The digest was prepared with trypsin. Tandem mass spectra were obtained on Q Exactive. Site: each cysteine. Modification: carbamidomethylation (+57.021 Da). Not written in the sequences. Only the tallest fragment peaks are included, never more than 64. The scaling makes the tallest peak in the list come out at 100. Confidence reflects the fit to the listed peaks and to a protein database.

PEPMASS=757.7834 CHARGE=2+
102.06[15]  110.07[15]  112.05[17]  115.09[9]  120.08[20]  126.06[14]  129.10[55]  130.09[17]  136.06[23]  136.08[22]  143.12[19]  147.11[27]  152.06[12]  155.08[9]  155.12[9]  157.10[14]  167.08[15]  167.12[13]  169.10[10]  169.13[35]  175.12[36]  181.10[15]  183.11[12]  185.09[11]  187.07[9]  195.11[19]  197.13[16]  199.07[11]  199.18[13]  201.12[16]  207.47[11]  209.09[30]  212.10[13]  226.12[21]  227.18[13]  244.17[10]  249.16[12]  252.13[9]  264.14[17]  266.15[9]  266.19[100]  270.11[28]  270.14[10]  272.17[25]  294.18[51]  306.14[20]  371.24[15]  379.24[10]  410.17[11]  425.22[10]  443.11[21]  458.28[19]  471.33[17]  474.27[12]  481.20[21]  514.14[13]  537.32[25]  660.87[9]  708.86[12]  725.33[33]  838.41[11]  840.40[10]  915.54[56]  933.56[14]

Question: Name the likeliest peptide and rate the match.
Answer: S[Phospho]EAGT[Phospho]AIGAGDMFK (prob. 0.99)

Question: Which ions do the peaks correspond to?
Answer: {"102.06": "Imm-E", "120.08": "Imm-F", "129.10": "y1-H2O", "130.09": "y1-NH3", "147.11": "y1", "199.07": "b2-H3PO4", "270.11": "b3-H3PO4", "294.18": "y2", "425.22": "y3", "725.33": "y7", "838.41": "y8"}